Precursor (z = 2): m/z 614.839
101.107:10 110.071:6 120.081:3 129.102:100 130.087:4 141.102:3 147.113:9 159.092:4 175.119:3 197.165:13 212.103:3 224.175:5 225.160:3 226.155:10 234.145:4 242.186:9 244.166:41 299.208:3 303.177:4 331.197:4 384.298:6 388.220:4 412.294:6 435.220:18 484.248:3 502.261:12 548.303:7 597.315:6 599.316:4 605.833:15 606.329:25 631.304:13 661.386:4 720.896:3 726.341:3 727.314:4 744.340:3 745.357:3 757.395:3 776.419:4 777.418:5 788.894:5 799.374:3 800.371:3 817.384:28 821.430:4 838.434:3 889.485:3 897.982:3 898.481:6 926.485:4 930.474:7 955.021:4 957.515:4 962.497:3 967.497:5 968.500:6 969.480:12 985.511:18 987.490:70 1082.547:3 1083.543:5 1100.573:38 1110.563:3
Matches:
1. KLGLWENGSPK (prob. 0.99)
Modified residues: none | Protein match: 4-alpha-glucanotransferase (Amuc_1621, B2ULZ7) | Location: 457-467 | Species: Akkermansia muciniphila | Residues the ladder does not order: none
Annotation:
101.107 10 a1
110.071 6 unassigned
120.081 3 unassigned
129.102 100 y1-H2O
130.087 4 y1-NH3
141.102 3 unassigned
147.113 9 y1
159.092 4 W immonium
175.119 3 unassigned
197.165 13 unassigned
212.103 3 unassigned
224.175 5 b2-H2O
225.160 3 b2-NH3
226.155 10 y2-H2O
234.145 4 unassigned
242.186 9 b2
244.166 41 y2
299.208 3 b3
303.177 4 unassigned
331.197 4 y3
384.298 6 a4
388.220 4 y4
412.294 6 b4
435.220 18 unassigned
484.248 3 y5-H2O
502.261 12 y5
548.303 7 unassigned
597.315 6 unassigned
599.316 4 unassigned
605.833 15 p-H2O²⁺
606.329 25 p-NH3²⁺
631.304 13 y6
661.386 4 unassigned
720.896 3 unassigned
726.341 3 unassigned
727.314 4 unassigned
744.340 3 unassigned
745.357 3 unassigned
757.395 3 unassigned
776.419 4 unassigned
777.418 5 unassigned
788.894 5 unassigned
799.374 3 y7-H2O
800.371 3 unassigned
817.384 28 y7
821.430 4 unassigned
838.434 3 unassigned
889.485 3 unassigned
897.982 3 unassigned
898.481 6 b8
926.485 4 unassigned
930.474 7 y8
955.021 4 unassigned
957.515 4 a9
962.497 3 unassigned
967.497 5 b9-H2O
968.500 6 b9-H2O+i
969.480 12 y9-H2O
985.511 18 b9
987.490 70 y9
1082.547 3 unassigned
1083.543 5 y10-NH3
1100.573 38 y10
1110.563 3 unassigned

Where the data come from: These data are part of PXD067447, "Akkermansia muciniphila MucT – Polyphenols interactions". The sample comes from Akkermansia muciniphila ATCC BAA-835. The sample: strain: MucT (ATCC BAA-835); material: cells; medium: basal medium; treatment: vehicle control; time: 21 h. Proteins were subjected to digestion with trypsin. Spectra were acquired by HCD fragmentation; the instrument was Orbitrap Exploris 480.